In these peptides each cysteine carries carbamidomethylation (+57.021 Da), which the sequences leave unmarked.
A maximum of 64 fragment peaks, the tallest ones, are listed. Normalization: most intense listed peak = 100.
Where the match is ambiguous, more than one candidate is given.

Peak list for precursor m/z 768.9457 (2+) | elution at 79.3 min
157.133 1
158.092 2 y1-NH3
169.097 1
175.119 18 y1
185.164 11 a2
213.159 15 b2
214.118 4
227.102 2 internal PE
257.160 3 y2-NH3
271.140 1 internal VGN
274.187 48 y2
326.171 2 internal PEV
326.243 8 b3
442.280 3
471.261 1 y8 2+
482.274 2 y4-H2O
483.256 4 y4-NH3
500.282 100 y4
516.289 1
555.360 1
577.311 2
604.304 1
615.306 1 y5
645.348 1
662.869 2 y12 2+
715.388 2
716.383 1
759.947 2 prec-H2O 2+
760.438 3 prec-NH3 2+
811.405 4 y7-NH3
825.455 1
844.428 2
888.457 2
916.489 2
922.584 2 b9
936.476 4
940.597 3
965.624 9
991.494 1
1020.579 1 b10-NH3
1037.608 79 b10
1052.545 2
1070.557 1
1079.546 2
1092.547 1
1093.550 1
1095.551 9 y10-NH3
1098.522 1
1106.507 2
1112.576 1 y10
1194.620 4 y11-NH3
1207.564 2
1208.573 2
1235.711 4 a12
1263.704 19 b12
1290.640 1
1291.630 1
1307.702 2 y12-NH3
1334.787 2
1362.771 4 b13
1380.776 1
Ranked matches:
1. VILVGNLGRDPEVR (secure)
Mass error: -1.0 ppm; Intensity explained: 85%; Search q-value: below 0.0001; Source protein: Single-stranded DNA-binding protein (ssb, Q5LSX7)

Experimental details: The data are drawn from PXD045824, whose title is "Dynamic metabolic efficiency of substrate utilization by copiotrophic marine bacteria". Species listed for the study: Alteromonas macleodii and Ruegeria pomeroyi DSS-3. Recorded for this sample: strain: DSS-3; material: cells; medium: acetate. Enzyme: trypsin. The instrument was Orbitrap Fusion.